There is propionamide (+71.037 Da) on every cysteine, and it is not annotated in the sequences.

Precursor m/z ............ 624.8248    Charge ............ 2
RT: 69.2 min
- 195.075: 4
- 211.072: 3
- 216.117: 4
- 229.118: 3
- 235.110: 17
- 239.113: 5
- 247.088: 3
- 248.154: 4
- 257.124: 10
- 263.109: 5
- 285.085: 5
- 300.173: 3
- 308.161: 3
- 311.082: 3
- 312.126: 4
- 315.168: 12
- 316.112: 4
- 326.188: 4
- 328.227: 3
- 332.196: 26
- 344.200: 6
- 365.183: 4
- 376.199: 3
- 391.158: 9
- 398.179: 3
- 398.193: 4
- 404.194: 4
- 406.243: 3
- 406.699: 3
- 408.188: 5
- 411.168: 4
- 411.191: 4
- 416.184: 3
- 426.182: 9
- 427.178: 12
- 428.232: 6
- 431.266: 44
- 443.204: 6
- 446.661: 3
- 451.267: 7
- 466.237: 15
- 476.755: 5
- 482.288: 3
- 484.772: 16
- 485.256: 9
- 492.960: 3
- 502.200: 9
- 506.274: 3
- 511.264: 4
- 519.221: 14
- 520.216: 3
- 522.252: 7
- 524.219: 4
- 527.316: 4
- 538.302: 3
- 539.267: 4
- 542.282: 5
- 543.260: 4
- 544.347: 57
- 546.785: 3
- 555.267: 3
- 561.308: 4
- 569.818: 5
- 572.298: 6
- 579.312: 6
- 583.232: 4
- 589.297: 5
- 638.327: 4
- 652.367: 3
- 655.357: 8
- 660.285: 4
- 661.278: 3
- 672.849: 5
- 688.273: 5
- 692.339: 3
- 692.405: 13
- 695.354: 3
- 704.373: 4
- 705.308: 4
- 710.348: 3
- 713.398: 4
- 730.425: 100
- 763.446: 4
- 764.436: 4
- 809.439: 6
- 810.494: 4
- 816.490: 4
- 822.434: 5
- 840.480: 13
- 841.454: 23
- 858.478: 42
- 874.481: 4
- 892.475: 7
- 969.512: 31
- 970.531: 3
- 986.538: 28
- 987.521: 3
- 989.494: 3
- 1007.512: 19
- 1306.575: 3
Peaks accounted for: 332.20 y3; 431.27 y4; 544.35 y5; 730.43 y6; 858.48 y7; 986.54 y8; 391.16 b3; 519.22 b4; 705.31 b5; 315.17 y3-NH3; 527.32 y5-NH3; 713.40 y6-NH3; 841.45 y7-NH3; 969.51 y8-NH3; 485.26 y8-NH3²⁺; 502.20 b4-NH3; 688.27 b5-NH3; 235.11 a2; 257.12 int(QQ); 300.17 int(WL); 404.19 int(FQQ); 428.23 int(QWL); 443.20 int(QQW)
Candidate sequences:
1. DFQQWLVNAK, 99%
Mods: none
Chemical formula: C58H85N15O16
Theoretical neutral mass: 1247.6299 Da
Share of listed intensity explained: 55%
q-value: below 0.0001
From protein: Nesprin-1 (SYNE1, Q8NF91)
Species: Homo sapiens
Neutral mass: 1247.635 Da

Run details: The sample derives from Homo sapiens. Sample details: material: cerebral cortex; clinical group: chronic traumatic encephalopathy; extract: sarkosyl-insoluble fraction. The digesting enzyme was trypsin. Spectra were acquired on timsTOF Pro.